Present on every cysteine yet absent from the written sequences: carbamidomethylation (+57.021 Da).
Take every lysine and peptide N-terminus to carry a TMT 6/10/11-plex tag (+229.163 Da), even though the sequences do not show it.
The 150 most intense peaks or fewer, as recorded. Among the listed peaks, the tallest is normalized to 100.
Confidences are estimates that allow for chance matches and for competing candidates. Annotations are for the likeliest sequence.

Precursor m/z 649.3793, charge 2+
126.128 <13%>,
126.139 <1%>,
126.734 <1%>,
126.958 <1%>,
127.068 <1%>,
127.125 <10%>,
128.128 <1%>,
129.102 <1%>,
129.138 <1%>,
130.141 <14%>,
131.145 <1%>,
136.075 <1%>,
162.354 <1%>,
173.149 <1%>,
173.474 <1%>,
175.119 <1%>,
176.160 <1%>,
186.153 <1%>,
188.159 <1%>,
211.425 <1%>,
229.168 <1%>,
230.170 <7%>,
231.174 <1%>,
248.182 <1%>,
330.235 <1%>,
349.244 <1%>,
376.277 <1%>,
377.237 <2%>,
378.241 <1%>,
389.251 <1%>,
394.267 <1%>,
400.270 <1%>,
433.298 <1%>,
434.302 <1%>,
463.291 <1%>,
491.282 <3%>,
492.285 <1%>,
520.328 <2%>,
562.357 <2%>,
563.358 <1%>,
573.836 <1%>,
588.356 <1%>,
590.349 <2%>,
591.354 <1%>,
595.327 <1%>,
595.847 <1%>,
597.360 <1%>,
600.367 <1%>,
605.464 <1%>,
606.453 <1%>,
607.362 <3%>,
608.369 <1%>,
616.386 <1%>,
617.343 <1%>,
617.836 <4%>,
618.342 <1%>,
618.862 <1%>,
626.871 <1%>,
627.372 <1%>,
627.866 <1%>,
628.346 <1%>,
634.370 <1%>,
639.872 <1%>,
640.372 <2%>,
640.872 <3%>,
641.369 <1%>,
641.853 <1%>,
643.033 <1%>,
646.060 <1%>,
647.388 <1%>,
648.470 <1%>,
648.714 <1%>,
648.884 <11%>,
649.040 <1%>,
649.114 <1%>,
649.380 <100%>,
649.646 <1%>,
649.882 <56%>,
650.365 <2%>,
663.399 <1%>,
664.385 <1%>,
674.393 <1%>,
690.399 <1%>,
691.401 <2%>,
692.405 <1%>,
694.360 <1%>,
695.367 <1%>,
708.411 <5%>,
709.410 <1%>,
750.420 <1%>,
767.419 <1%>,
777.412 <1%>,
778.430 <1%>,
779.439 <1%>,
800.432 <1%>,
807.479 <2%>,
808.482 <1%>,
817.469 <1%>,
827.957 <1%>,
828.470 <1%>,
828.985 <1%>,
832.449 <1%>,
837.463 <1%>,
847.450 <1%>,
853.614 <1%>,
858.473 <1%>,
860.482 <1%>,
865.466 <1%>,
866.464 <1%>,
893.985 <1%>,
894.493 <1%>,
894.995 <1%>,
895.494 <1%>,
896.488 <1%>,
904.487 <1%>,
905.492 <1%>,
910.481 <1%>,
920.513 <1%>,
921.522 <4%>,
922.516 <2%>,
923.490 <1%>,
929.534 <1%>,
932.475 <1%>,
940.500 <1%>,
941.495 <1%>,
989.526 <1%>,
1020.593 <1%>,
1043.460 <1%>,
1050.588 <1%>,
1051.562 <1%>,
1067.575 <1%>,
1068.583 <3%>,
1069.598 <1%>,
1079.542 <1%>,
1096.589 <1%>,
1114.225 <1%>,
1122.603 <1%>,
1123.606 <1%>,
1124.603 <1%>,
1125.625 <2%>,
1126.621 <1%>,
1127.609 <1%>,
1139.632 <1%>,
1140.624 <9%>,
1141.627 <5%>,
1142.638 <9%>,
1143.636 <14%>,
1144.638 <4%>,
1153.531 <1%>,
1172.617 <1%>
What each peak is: 376.28 = y1, 433.30 = y2, 520.33 = y3, 607.36 = y4, 708.41 = y5, 807.48 = y6, 921.52 = y7, 377.24 = b1, 491.28 = b2, 590.35 = b3, 691.40 = b4, 778.43 = b5, 865.47 = b6, 690.40 = y5-H2O, 847.45 = b6-H2O, 349.24 = a1, 463.29 = a2, 562.36 = a3, 837.46 = a6, 640.37 = precursor-H2O^2+, 640.87 = precursor-NH3^2+, 649.38 = precursor^2+, 230.17 = whole tag, 126.13 = reporter, 127.13 = reporter, 128.13 = reporter, 129.14 = reporter, 130.14 = reporter, 131.15 = reporter, 231.17 = whole tag 13C, 378.24 = b1 13C, 434.30 = y2 13C, 492.29 = b2 13C, 563.36 = a3 13C, 591.35 = b3 13C, 608.37 = y4 13C, 641.37 = precursor-NH3^2+ 13C, 649.88 = precursor^2+ 13C, 692.41 = b4 13C, 709.41 = y5 13C, 779.44 = b5 13C, 808.48 = y6 13C, 866.46 = b6 13C
Candidate: FNVTSSGK
Match confidence: 99%
Mods: only the fixed ones | Elemental formula: C52[13C]8H98N12[15N]2O17 | Share of listed intensity explained: 71% | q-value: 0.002 | From protein: Obg-like ATPase 1 (CHLRE_02g104900v5, A8I495) | Location: 383-390 | Organism: Chlamydomonas reinhardtii | Observed mass: 1296.744 Da

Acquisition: Sample organism: Chlamydomonas reinhardtii. Conditions of this sample: material: extracellular vesicles from culture medium. Proteolysis was carried out with trypsin. The peptide ions were fragmented by HCD; the mass spectrometer was Orbitrap Fusion.